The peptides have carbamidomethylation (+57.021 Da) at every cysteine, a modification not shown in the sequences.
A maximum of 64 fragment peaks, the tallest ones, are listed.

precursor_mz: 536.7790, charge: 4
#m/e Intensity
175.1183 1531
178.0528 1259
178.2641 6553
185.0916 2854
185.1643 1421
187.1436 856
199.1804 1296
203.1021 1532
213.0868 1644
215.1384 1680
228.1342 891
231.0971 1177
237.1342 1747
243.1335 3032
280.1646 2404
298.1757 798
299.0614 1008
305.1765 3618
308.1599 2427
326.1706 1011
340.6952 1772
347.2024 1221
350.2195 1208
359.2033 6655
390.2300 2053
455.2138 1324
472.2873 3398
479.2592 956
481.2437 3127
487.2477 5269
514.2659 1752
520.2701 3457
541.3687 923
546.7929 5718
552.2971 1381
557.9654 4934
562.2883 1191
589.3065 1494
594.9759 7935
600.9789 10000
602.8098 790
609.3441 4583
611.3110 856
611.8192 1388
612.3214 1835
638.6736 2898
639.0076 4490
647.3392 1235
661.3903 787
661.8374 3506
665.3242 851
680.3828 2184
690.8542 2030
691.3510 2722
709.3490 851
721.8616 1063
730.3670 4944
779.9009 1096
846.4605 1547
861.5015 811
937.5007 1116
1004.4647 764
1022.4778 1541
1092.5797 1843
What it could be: {"ETIELVHTEPTDVAHLPSR": 0.99}
Formula: C93H150N26O32
Calculated mass: 2143.0909 Da
Explained intensity: 65%
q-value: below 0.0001
Source protein: Twinfilin actin binding protein 2 (TWF2, A0A2I3LQY7)
Position in protein: 210-228
Observed mass: 2143.087 Da
Ion assignments: y1 = 175.1183, internal PS = 185.0916, internal TI-CO = 187.1436, a2 = 203.1021, b2-H2O = 213.0868, internal TI = 215.1384, y4-NH3^2+ = 228.1342, b2 = 231.0971, internal VH = 237.1342, internal IE = 243.1335, internal LPS-H2O = 280.1646, internal LPS = 298.1757, y5^2+ = 305.1765, b3-H2O = 326.1706, y6^2+ = 340.6952, internal LVH = 350.2195, y3 = 359.2033, y7^2+ = 390.2300, b4-H2O = 455.2138, y4 = 472.2873, y17^4+ = 479.2592, y13^3+ = 487.2477, y14^3+ = 520.2701, y10^2+ = 546.7929, y15^3+ = 557.9654, y16^3+ = 600.9789, y5 = 609.3441, y11^2+ = 611.3110, y17^3+ = 638.6736, y17^3+ iso1 = 639.0076, y12^2+ = 661.8374, y6 = 680.3828, y13^2+ = 730.3670, y14^2+ = 779.9009, y10 = 1092.5797

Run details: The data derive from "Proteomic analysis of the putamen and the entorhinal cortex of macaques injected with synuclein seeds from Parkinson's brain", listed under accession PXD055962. Experimental condition: organism: Papio (baboon). Protein cleavage by trypsin. The peptide ions were fragmented by HCD; the mass spectrometer was Orbitrap Fusion Lumos.